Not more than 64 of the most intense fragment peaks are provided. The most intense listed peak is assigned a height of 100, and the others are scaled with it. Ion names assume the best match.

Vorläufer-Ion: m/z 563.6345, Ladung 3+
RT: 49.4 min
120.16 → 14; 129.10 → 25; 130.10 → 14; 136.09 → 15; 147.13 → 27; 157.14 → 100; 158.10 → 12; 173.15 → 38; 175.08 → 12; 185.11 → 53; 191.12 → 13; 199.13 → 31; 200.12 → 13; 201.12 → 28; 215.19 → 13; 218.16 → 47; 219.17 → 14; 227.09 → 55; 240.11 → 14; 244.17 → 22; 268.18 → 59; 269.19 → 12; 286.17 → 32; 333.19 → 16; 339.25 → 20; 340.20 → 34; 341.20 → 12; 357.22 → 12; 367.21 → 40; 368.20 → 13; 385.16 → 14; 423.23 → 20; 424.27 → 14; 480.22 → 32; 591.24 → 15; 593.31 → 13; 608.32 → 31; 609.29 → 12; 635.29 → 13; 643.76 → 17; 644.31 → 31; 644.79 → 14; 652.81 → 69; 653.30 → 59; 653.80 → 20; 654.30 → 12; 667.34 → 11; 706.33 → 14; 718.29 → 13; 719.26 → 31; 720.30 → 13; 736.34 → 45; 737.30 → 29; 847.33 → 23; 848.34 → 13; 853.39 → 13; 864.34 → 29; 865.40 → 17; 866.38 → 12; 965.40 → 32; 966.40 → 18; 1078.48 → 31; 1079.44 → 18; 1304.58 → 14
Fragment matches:
120.16: Imm-F
129.10: y1-H2O+
147.13: y1+
157.14: a2+
185.11: b2+
201.12: y2-NH3+
218.16: y2+
268.18: b3-H2O+
286.17: b3+
333.19: y3+
357.22: a4+
367.21: b4-H2O+
368.20: b4-H2O+ isotope
385.16: b4+
480.22: y4+
591.24: y5-NH3+
593.31: b6-H2O+
608.32: y5+
609.29: y5+ isotope
643.76: y11-H2O++
652.81: y11++
718.29: y6-H2O+
736.34: y6+
847.33: y7-NH3+
848.34: y7-NH3+ isotope
864.34: y7+
865.40: y7+ isotope
965.40: y8+
966.40: y8+ isotope
1078.48: y9+
1079.44: y9+ isotope
1304.58: y11+
Candidate sequences:
- ALTVPELTQQQFDAK, 0.99
Modified residues: none; Formula: C75H121N19O25; Calculated monoisotopic mass: 1687.8781 Da; Mass error: +2.1 ppm; Bond coverage: 12 of 14; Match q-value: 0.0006; Precursor neutral mass: 1687.882 Da; Order taken from the database: A1-L2, P5-E6

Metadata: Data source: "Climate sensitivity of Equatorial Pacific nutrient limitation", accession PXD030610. Protease used: trypsin. Measurements were performed with Orbitrap Fusion as the instrument. The fragment scans are low resolution (about ±0.5 m/z).